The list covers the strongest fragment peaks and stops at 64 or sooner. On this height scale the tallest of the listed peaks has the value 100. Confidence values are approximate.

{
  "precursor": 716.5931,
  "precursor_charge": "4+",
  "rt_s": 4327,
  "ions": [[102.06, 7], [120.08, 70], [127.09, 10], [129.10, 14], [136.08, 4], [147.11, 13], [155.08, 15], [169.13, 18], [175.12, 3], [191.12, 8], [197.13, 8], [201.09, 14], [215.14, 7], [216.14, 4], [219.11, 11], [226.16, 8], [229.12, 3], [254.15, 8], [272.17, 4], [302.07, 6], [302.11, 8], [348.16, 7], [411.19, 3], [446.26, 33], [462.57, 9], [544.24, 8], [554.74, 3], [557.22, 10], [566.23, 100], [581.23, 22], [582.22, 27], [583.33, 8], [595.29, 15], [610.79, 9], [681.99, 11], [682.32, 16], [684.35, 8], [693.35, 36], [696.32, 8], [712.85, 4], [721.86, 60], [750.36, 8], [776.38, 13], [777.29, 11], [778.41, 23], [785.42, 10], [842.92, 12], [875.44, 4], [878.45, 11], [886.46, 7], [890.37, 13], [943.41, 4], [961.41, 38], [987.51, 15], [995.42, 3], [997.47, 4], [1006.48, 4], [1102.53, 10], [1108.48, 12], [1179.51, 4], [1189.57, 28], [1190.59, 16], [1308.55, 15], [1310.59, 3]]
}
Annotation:
ion	m/z
y1	147.11
y4	446.26
y5	583.33
y7	785.42
y8	886.46
y9	987.51
y10	1102.53
y11	1189.57
y11^2+	595.29
y13^2+	693.35
y13^3+	462.57
y14^2+	721.86
y15^2+	778.41
y16^2+	842.92
y17^2+	878.45
b2	216.14
b7	777.29
b8	890.37
b9	961.41
b10	1108.48
b10^2+	554.74
b11	1179.51
b12	1308.55
y1-H2O	129.10
y13-H2O^2+	684.35
y14-H2O^2+	712.85
b5-H2O	557.22
b9-H2O	943.41
GP-CO internal	127.09
GP internal	155.08
PV-CO internal	169.13
AF-CO internal	191.12
PV internal	197.13
AE internal	201.09
AF internal	219.11
DL internal	229.12
GPV internal	254.15
FAE internal	348.16
imm E	102.06
imm F	120.08
Match: SKEDDSDLAFAELGPVSDTTTTHPTTK
Estimated probability: 99%
Intensity explained: 67%
Bond coverage: 17 of 26
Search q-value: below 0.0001

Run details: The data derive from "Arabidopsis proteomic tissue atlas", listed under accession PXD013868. The sample originates from Arabidopsis thaliana. Experimental condition: strain: Columbia-0; genotype: wild type. For digestion, trypsin was used. Mass spectrometer: Q Exactive HF. Fragmentation method: HCD.